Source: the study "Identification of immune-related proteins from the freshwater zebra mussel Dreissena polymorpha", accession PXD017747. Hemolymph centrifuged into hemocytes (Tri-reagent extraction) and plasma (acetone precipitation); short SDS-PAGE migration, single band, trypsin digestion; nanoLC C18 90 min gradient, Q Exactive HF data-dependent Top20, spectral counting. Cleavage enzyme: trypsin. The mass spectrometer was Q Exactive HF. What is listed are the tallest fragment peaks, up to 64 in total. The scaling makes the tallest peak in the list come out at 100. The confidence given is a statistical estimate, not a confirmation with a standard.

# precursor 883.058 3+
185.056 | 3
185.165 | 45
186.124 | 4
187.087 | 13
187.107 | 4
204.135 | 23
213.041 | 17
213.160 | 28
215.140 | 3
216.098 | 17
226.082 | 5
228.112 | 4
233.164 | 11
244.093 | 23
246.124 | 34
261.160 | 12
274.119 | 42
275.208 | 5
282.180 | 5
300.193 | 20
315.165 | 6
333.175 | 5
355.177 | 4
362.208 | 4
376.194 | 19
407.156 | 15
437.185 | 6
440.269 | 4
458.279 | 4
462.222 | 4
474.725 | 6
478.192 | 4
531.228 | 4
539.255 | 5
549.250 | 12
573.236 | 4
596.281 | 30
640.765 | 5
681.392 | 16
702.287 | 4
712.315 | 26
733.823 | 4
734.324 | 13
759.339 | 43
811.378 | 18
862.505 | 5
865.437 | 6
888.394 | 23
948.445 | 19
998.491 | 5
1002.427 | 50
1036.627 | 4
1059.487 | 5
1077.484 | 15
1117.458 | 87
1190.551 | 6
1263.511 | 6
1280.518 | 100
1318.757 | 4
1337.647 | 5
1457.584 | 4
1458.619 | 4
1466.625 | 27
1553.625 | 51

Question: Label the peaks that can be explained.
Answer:
y(2) +GK	204.135
y(3) +E	333.175
y(4) +E	462.222
y(5) +S	549.250
y(6) +Y	712.315
y(7) +V	811.378
y(8) +H	948.445
y(8)++	474.725
y(9) +E	1077.484
y(9)++	539.255
y(10) +I	1190.551
y(11) +F	1337.647
b(2) +NE	244.093
b(3) +Y	407.156
b(4) +A	478.192
b(6) +SH	702.287
b(12)	1457.584
y(2)-H2O	186.124
y(2)-NH3	187.107
y(3)-H2O	315.165
y(9)-H2O	1059.487
b(2)-H2O	226.082
b(13)-NH3	1553.625
a(2)	216.098

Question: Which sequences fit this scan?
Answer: NEYASHNYTTEFIEHVYSEEGK (confidence 99%)
Apparently also in the isolation window: LVSWYDNEYGYSNR, 2+, precursor 883.39. Ions: b(2) 213.160, b(3) 300.193, y(3) 376.194, y(5) 596.281, y(6) 759.339, y(8) 1002.427, y(9) 1117.458, y(10) 1280.518